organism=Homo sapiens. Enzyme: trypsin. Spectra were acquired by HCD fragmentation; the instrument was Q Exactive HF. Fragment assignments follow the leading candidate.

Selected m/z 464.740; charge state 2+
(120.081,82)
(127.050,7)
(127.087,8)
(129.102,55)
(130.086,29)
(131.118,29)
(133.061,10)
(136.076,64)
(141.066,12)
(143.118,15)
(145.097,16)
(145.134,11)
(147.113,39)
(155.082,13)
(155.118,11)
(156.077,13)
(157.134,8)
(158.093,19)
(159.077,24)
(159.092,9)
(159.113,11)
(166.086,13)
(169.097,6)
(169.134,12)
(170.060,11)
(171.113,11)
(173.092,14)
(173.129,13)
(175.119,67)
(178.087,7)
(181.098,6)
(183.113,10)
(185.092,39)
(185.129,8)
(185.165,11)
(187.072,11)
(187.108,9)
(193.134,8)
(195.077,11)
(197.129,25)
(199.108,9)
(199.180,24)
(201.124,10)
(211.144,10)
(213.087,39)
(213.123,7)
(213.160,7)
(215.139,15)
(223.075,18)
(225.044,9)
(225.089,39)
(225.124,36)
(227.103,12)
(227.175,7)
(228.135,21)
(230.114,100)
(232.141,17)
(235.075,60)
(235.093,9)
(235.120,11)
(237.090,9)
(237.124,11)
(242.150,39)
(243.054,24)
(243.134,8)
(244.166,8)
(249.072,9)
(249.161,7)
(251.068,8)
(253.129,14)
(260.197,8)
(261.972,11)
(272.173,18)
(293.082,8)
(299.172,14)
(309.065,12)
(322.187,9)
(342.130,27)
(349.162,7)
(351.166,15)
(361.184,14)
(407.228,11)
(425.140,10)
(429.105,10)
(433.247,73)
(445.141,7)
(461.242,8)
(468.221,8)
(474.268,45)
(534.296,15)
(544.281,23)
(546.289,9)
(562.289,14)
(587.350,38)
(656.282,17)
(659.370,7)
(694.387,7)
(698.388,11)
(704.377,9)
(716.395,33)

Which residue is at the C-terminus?
R (arginine).

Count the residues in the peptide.
8 residues.

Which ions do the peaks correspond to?
- y1, 175.119
- y2, 232.141
- y3, 361.184
- y4, 474.268
- y5, 587.350
- y6, 716.395
- y7^2+, 407.228
- b2, 213.087
- b3, 342.130
- y1-17, 158.093
- y6-18, 698.388
- b2-18, 195.077
- a2, 185.092

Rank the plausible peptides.
DPEILEGR
How sure: very strong